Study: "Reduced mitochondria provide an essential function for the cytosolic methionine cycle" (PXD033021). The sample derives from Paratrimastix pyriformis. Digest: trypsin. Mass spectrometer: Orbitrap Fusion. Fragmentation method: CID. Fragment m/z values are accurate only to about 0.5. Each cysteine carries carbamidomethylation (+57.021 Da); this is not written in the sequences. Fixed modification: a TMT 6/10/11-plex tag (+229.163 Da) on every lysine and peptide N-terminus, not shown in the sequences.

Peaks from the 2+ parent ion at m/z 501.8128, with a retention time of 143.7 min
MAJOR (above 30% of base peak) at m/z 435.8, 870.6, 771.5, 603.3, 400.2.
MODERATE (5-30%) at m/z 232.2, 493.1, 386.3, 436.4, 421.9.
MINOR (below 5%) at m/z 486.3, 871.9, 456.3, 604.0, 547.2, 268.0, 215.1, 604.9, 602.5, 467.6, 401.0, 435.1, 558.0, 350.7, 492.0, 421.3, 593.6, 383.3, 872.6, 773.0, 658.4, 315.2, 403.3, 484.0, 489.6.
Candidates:
* LLFPAVN: 98%
Mods: only the fixed ones | Theoretical neutral mass: 1001.6113 Da | Precursor mass error: -0.2 ppm | Explained intensity: 57% | Organism: Paratrimastix pyriformis | Measured neutral mass: 1001.611 Da | Termini: one end was not made by the enzyme | Order not fixed by the main ion series: L1-L2, P4-A5
Marked peaks: 232.2 y2, 400.2 y4, 547.2 y5, 456.3 b2, 603.3 b3, 771.5 b5, 870.6 b6, 215.1 y2-NH3, 493.1 prec-H2O 2+